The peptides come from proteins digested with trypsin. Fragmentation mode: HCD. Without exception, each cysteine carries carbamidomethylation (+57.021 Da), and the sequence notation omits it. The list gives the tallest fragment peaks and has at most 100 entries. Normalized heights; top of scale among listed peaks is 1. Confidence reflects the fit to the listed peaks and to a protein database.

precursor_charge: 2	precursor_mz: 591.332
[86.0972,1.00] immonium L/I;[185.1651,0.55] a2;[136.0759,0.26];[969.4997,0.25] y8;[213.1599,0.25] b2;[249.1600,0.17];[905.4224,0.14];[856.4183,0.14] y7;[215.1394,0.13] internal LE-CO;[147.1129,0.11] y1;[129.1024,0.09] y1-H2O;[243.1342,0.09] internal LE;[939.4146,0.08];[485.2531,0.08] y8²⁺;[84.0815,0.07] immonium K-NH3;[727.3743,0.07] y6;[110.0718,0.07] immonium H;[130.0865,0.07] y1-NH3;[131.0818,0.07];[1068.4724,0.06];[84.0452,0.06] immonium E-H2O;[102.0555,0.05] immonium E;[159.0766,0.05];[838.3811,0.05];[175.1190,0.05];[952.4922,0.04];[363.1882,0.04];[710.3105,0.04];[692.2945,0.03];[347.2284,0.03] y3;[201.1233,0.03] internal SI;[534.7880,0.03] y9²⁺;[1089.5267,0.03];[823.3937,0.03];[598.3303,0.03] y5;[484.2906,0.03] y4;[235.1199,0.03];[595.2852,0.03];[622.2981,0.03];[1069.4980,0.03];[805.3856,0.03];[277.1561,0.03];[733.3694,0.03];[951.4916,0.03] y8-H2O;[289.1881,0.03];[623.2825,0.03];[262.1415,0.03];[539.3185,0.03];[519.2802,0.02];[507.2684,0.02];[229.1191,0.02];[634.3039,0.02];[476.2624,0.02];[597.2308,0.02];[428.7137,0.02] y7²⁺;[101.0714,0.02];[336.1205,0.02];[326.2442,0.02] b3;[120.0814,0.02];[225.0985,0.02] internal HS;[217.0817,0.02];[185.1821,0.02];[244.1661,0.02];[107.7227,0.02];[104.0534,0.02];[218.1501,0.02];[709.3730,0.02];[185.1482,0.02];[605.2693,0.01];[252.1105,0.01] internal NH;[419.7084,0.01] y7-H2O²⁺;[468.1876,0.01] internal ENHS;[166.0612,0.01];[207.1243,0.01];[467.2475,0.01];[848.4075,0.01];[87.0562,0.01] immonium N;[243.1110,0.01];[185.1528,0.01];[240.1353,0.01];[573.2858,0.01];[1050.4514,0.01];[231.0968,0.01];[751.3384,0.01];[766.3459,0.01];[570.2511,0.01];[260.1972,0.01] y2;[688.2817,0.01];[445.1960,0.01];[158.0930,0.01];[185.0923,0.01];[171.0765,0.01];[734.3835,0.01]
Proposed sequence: LVLEENHSIK
Match probability: 99%
Competing matches: none
Mods: none
Formula: C52H88N14O17
Matched intensity: 63%
Backbone bonds with an ion: 9 of 9
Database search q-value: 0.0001